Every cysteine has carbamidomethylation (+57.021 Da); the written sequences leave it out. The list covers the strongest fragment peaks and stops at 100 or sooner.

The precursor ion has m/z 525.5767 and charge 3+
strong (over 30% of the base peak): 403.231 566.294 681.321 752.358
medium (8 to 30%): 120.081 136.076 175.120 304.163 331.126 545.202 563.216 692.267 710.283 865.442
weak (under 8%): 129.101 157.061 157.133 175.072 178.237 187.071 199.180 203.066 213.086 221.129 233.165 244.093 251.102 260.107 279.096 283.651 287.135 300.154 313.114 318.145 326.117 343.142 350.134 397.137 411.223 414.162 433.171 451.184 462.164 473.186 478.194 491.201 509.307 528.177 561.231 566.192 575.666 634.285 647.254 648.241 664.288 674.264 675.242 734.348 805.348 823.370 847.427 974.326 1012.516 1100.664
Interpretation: SDQMTFLADYVER
Posterior probability: 0.99
Mods: none
Calculated monoisotopic mass: 1573.7083 Da
Intensity explained: 88%
Protein match: Endoplasmin (LOC113506484, A0A7E5WWA9)
Species: Trichoplusia ni
Precursor neutral mass: 1573.708 Da
Ions assigned:
* 175.120 = y1 +R
* 304.163 = y2 +E
* 403.231 = y3 +V
* 566.294 = y4 +Y
* 283.651 = y4^2+
* 681.321 = y5 +D
* 752.358 = y6 +A
* 865.442 = y7 +L
* 1012.516 = y8 +F
* 203.066 = b2 +SD
* 331.126 = b3 +Q
* 462.164 = b4 +M
* 563.216 = b5 +T
* 710.283 = b6 +F
* 823.370 = b7 +L
* 287.135 = y2-NH3
* 664.288 = y5-NH3
* 734.348 = y6-H2O
* 847.427 = y7-H2O
* 313.114 = b3-H2O
* 545.202 = b5-H2O
* 692.267 = b6-H2O
* 175.072 = a2
* 187.071 = internal-AD
* 244.093 = internal-DQ
* 251.102 = internal-DY-CO
* 260.107 = internal-QM
* 279.096 = internal-DY
* 300.154 = internal-LAD
* 350.134 = internal-ADY
* 120.081 = Imm-F
* 136.076 = Imm-Y

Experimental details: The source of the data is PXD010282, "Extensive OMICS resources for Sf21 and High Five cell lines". The study's record names Spodoptera frugiperda and Trichoplusia ni. Sample conditions: strain: High Five; material: cells; extract: tryptic peptides, high pH reversed-phase prefractionated; method: MaxQuant Andromeda peak list, HCD FTMS. Enzyme used for proteolysis: trypsin. Fragment peaks have been charge-reduced to 1+ wherever their charge could be determined.